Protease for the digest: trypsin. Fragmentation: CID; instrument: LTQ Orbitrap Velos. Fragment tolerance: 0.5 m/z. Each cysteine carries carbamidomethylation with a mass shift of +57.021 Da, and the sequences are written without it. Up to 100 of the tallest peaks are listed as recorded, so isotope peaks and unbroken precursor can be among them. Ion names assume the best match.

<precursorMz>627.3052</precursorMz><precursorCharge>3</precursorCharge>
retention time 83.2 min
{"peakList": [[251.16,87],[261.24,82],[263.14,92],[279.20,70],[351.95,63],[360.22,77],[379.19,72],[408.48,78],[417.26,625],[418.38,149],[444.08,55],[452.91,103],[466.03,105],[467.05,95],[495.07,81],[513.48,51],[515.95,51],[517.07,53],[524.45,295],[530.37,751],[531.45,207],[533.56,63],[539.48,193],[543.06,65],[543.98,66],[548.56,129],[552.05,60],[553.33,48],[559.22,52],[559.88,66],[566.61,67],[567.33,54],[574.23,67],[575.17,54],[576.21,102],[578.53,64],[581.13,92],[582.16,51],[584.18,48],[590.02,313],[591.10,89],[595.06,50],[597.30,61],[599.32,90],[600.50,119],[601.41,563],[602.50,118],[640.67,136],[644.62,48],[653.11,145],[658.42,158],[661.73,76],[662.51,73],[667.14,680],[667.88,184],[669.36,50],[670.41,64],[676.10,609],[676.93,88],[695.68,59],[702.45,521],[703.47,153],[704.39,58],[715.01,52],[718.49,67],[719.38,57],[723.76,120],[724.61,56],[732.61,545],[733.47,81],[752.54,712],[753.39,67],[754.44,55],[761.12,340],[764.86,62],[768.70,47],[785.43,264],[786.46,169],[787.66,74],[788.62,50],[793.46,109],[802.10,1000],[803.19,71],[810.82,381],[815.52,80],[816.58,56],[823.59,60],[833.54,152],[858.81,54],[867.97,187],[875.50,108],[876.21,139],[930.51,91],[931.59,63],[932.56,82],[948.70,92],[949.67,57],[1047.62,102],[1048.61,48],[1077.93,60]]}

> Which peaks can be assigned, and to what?
261.24 is y2 +NK | 360.22 is y3 +V | 417.26 is y4 +G | 530.37 is y5 +I | 601.41 is y6 +A | 702.45 is y7 +T | 833.54 is y8 +M | 548.56 is y10++ +FD | 785.43 is b7 | 932.56 is b8 +F | 1047.62 is b9 +D | 524.45 is b9++ | 590.02 is b10++ +M | 676.10 is b12++ +TA | 732.61 is b13++ +I | 761.12 is b14++ +G | 810.82 is b15++ +V | 815.52 is y8-H2O | 930.51 is y9-H2O | 418.38 is y4 isotope | 531.45 is y5 isotope | 602.50 is y6 isotope | 703.47 is y7 isotope | 786.46 is b7 isotope | 931.59 is y9-H2O isotope | 1048.61 is b9 isotope

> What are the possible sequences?
GENHTFVFDMTAIGVNK (prob. 99%)

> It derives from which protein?
Cof-type HAD-IIB family hydrolase (mhp475, Q600I0, Mesomycoplasma hyopneumoniae), residues 191 to 207.

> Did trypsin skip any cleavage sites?
Missed sites: 0.